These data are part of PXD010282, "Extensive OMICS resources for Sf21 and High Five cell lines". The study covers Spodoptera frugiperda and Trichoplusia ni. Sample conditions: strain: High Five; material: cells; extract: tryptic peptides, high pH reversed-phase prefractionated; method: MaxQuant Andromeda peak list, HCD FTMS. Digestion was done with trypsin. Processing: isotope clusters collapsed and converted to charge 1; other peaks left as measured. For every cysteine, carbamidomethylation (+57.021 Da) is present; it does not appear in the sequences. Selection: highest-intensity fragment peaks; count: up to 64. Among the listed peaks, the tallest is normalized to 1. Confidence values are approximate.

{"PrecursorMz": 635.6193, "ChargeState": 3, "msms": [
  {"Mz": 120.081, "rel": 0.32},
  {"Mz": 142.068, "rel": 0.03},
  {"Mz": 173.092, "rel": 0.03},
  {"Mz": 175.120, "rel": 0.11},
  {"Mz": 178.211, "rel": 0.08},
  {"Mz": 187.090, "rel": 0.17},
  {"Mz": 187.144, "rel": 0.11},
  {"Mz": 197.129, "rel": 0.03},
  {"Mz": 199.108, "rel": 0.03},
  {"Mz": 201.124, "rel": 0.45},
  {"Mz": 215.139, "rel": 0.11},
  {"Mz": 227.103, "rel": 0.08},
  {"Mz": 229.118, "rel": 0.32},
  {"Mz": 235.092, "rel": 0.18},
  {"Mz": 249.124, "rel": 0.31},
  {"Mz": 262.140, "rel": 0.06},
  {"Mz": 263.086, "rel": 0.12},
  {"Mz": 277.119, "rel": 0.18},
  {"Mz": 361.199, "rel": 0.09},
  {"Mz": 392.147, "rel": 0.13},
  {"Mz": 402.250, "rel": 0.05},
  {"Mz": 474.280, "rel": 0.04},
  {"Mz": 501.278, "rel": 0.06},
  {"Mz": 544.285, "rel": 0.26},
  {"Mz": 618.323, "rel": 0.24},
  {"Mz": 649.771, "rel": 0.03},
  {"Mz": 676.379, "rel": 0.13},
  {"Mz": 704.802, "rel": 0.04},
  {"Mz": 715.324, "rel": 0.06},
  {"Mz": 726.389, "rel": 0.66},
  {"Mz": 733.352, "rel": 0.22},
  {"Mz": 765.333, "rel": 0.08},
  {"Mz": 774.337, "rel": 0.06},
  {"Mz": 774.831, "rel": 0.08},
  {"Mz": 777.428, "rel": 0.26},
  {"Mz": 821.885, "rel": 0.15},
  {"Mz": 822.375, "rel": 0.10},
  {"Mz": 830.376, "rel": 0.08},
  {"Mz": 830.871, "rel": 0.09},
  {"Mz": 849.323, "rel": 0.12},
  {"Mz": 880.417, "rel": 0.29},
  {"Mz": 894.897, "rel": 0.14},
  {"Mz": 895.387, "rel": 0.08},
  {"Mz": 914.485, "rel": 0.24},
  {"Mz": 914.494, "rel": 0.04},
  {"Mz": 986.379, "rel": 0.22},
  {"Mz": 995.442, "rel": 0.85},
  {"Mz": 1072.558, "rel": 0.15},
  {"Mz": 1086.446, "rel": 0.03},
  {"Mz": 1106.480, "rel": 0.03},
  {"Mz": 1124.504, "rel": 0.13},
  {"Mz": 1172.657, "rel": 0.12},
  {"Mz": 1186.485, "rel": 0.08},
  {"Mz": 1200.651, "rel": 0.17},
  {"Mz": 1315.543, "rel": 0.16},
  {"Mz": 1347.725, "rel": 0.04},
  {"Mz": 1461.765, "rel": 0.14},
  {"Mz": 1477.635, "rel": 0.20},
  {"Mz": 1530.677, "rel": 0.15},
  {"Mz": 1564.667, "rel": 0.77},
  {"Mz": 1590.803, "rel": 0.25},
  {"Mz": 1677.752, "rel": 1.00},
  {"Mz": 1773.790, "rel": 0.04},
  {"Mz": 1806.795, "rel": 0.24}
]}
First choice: MMLTIETVHNDGDGEDK (fairly confident)
PTMs: none; Calculated monoisotopic mass: 1903.8292 Da; Matched intensity: 13%; Order not fixed by the main ion series: T4-I5, T7-V8, N10-E15, D16-K17
Peak identities:
| m/z | ion |
|---|---|
| 187.090 | y3-H2O++ |
| 235.092 | a2 |
| 262.140 | y2 |
| 263.086 | b2 |
| 649.771 | y12-NH3++ |
| 765.333 | y14++ |
| 821.885 | y15++ |
| 849.323 | y8 |
| 986.379 | y9 |
| 1186.485 | y11 |
| 1315.543 | y12 |
| 1773.790 | y16 |